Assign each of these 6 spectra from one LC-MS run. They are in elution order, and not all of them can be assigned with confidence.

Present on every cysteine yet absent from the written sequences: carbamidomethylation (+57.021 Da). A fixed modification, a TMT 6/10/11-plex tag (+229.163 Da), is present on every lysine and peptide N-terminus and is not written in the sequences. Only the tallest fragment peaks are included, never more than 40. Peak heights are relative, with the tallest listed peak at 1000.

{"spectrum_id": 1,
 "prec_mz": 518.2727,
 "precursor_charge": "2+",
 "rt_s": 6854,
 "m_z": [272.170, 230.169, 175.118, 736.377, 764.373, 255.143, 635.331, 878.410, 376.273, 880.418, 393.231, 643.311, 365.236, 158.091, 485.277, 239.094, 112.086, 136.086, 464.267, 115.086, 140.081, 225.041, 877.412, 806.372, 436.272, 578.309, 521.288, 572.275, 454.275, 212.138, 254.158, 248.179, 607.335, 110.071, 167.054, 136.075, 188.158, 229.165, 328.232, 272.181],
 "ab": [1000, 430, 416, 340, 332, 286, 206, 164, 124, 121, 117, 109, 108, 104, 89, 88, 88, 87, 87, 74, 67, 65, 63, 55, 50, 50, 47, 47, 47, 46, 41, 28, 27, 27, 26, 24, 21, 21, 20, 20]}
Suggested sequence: YAGGGEPR
Confidence: 90%
Elemental formula: C42[13C]4H71N12[15N]O14
Share of listed intensity explained: 76%
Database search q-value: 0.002
Measured neutral mass: 1034.531 Da
Peak identities:
  112.09 R-NH3 immonium
  136.08 Y immonium
  158.09 y1-NH3
  175.12 y1
  230.17 intact tag
  254.16 y2-H2O
  255.14 y2-NH3
  272.17 y2
  365.24 a1
  393.23 b1
  436.27 a2
  464.27 b2
  521.29 b3
  572.28 y6
  578.31 b4
  607.34 a5
  635.33 b5
  643.31 y7
  736.38 a6
  764.37 b6

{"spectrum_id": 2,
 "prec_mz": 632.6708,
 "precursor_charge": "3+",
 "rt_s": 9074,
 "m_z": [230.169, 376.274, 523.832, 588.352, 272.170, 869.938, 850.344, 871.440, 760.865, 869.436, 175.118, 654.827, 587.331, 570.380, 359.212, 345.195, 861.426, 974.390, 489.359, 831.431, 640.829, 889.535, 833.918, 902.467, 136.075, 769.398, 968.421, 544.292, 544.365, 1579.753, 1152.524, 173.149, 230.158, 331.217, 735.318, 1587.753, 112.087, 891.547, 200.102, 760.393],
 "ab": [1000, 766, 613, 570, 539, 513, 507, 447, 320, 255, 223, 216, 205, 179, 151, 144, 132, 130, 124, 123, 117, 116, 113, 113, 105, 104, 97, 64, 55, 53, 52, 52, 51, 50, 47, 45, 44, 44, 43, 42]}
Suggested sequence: ECSEDTKPDK
Confidence: 80%
Measured neutral mass: 1894.991 Da
Peak identities:
  230.17 intact tag
  331.22 a1
  359.21 b1
  376.27 y1
  523.83 y5++
  588.35 y3
  654.83 b7++
  735.32 b4
  760.39 y9-H2O++
  760.87 b9++
  769.40 y9++
  850.34 b5

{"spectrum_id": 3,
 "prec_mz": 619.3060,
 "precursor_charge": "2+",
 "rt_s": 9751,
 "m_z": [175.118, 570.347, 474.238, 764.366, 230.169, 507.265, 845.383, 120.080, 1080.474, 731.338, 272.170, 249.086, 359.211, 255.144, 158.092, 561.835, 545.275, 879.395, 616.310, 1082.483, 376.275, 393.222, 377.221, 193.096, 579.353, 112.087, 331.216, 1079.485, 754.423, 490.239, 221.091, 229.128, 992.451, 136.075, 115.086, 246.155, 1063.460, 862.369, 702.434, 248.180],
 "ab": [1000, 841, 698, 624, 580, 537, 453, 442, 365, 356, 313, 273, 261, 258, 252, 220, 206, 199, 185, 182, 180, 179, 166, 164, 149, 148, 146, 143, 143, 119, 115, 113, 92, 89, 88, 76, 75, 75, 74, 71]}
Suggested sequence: not identified
Measured neutral mass: 1236.597 Da

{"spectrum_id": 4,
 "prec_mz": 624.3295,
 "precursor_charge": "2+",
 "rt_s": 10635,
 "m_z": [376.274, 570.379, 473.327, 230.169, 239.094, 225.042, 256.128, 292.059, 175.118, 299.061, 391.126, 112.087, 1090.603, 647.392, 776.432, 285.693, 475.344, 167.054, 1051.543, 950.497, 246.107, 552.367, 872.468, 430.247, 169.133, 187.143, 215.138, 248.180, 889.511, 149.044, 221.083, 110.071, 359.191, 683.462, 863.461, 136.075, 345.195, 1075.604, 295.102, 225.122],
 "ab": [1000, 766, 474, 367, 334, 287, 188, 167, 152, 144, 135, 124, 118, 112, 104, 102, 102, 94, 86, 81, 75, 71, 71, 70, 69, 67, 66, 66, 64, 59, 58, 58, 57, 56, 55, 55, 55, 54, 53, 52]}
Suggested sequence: not identified
Measured neutral mass: 1246.644 Da

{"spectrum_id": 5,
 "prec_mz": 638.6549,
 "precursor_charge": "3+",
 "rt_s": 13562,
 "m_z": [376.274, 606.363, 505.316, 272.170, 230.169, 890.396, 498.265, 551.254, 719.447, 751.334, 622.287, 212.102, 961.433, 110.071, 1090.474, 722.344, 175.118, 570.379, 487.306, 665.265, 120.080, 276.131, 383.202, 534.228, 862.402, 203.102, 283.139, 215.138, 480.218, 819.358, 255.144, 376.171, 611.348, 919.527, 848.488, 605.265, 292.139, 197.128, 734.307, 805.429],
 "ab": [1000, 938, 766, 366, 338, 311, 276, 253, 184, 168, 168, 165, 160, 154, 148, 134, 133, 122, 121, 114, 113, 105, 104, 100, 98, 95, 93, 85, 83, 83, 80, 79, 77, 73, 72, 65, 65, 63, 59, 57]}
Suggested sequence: no reliable match
Measured neutral mass: 1912.943 Da

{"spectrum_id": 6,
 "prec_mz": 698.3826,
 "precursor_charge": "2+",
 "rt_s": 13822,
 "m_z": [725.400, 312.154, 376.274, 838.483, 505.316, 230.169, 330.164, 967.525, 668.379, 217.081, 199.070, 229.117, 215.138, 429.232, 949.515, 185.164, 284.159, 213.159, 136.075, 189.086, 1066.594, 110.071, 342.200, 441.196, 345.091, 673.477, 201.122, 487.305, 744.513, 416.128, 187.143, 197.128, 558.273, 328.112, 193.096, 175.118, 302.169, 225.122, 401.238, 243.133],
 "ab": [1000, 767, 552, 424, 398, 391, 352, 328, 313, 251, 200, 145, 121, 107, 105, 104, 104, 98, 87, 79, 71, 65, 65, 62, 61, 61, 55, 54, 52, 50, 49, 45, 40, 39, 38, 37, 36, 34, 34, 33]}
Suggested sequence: unknown
Measured neutral mass: 1394.751 Da

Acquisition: The biological source of the sample is Chlamydomonas reinhardtii. Sample details: method: TMT 6-plex, Q Exactive Plus. The peptides come from proteins digested with trypsin. For these spectra the fragmentation method was HCD.